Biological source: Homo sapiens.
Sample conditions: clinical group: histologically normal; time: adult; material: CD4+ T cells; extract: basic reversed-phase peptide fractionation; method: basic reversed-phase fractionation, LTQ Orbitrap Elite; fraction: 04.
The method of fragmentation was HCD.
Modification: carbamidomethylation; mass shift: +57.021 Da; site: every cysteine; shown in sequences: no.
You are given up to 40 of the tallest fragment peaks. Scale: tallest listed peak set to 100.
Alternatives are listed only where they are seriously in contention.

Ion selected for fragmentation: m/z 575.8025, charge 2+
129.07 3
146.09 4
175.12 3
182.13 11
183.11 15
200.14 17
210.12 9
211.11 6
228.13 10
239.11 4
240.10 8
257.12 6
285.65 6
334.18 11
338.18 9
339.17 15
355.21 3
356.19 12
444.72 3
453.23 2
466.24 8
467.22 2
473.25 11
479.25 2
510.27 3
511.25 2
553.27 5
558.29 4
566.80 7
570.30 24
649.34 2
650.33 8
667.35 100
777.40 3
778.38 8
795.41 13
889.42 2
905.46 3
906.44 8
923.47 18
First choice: QVQQPPPSNR - 99%
Theoretical neutral mass: 1149.5891 Da; Error: +1.2 ppm; Explained intensity: 83%; Backbone bonds with an ion: 6 of 9; Protein match: Protein transport protein Sec23A (SEC23A, Q15436); Protein positions: 219-228; Taxon: Homo sapiens; Stretches of unproven order: Q1-V2, P7-N9
Annotation:
y1: 175.12
a2: 200.14
b2-H2O: 210.12
b2-NH3: 211.11
b2: 228.13
internal-QQ: 257.12
y5²⁺: 285.65
y6²⁺: 334.18
b3-H2O: 338.18
b3-NH3: 339.17
b3: 356.19
y8-H2O²⁺: 453.23
b4-H2O: 466.24
b4-NH3: 467.22
y4: 473.25
y5-NH3: 553.27
p-H2O²⁺: 566.80
y5: 570.30
y6-H2O: 649.34
y6-NH3: 650.33
y6: 667.35
y7-H2O: 777.40
y7-NH3: 778.38
y7: 795.41
y8-H2O: 905.46
y8-NH3: 906.44
y8: 923.47